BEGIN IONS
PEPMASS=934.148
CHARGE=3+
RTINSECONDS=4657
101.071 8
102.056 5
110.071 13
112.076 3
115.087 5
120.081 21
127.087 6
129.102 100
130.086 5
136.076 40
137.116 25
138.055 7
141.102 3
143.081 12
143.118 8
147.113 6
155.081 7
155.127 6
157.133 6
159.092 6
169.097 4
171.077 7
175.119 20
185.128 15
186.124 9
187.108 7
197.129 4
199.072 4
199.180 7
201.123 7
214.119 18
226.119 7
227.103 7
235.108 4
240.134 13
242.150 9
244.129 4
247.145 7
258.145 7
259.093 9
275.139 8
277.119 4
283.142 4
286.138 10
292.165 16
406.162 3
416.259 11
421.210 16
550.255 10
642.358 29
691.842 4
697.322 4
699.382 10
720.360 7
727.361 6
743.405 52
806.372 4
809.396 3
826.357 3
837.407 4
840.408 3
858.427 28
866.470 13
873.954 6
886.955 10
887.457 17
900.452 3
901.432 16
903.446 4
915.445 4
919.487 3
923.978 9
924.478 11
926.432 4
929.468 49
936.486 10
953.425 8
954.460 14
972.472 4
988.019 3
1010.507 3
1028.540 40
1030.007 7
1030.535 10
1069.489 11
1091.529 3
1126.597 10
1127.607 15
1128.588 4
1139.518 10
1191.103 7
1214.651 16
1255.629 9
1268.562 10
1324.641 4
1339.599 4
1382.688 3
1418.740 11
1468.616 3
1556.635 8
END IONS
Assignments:
175.119	y1 +R
416.259	y3 +LQ
642.358	y5 +PE
743.405	y6 +T
858.427	y7 +D
929.468	y8 +A
1028.540	y9 +V
1127.607	y10 +V
1214.651	y11 +S
1418.740	y13 +GF
866.470	y16^2+ +KGK
923.978	y17^2+ +N[Deamidated]
988.019	y18^2+ +K
292.165	b2 +YK
421.210	b3 +E
550.255	b4 +E
697.322	b5 +F
826.357	b6 +E
954.460	b7 +K
1069.489	b8 +N[Deamidated]
1382.688	b11 +KGK
691.842	b11^2+
720.360	b12^2+ +G
837.407	b14^2+ +FS
886.955	b15^2+ +V
936.486	b16^2+ +V
840.408	y7-H2O
1010.507	y9-H2O
275.139	b2-NH3
169.097	int. SV-H2O
186.124	int. KG
187.108	int. SV
227.103	int. PE
235.108	int. FS
240.134	int. KE-H2O
242.150	int. LQ
244.129	int. KN[Deamidated]
258.145	int. KE
259.093	int. EE
277.119	int. EF
286.138	int. VAD
406.162	int. EEF
101.071	Q immonium
102.056	E immonium
120.081	F immonium
136.076	Y immonium
887.457	b15^2+ M+1
924.478	y17^2+ M+1
Possible sequences:
1) YKEEFEKN[Deamidated]KGKGFSVVADTPELQR [99%]
Modified residues: deamidation on N8
Molecular formula: C125H194N32O41
Calculated mass: 2799.4079 Da
Cleavages seen: 18 of 23
Protein match: LIM and SH3 domain protein 1 (LASP1, Q14847)
Measured neutral mass: 2799.422 Da
Order taken from the database: Y1-K2, K9-K11, P20-E21, L22-Q23

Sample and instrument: Source organism: Homo sapiens. The sample: material: breast tumour tissue (FFPE) spiked with super-SILAC mix. Enzymatic digestion was performed using trypsin. Spectra were acquired by HCD fragmentation.